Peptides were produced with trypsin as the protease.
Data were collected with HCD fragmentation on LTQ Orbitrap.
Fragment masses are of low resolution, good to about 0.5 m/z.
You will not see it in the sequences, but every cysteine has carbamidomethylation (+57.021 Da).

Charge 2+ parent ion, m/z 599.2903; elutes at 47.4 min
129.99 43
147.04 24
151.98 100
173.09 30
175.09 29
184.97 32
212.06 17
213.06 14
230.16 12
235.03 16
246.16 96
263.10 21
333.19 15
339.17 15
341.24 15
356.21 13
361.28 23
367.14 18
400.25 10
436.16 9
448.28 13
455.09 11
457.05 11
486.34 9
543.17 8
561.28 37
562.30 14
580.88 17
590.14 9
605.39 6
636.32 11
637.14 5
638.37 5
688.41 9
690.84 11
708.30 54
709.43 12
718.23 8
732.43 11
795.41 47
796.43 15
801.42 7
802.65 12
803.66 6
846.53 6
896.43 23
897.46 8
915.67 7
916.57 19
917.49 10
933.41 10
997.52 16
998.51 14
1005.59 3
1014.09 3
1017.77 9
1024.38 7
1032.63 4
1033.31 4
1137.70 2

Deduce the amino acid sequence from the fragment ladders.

The precursor appears at m/z 599.2903 with charge 2+; its neutral mass is 1196.566 Da.

y series, reading in from the C-terminus, initial value water plus a proton (19.018):
y1 175.09: +156.07 = R
y2 246.16: +71.07 = A
y3 361.28: +115.12 = D
y5 561.28: +200.00 = a gap, perhaps A + E, or L/I + S, or T + V
y6 708.30: +147.02 = F
y7 795.41: +87.11 = S
y8 896.43: +101.02 = T
y9 997.52: +101.09 = T
Subtract the last y ion from the whole peptide (MH+): 200.05 = a gap, perhaps A + E, or L/I + S, or T + V

From these steps alone: [gap 200.05]TTSF[gap 200.00]DAR.

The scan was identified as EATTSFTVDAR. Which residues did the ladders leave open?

200.05: EA, 200.080 by calculation
200.00: TV, 200.116 by calculation
Total: 1196.567 Da calculated, 1196.566 Da from the precursor.

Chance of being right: 0.99
Assigned peaks: y2 = 246.16, y6 = 708.30, y7 = 795.41, y5 = 561.28, a2 = 173.09, y1 = 175.09, y3 = 361.28, y8 = 896.43, y9 = 997.52, y7 iso1 = 796.43, y5 iso1 = 562.30, y6 iso1 = 709.43, parent-H2O^2+ = 590.14, y8 iso1 = 897.46, y5-H2O = 543.17, b10-H2O = 1005.59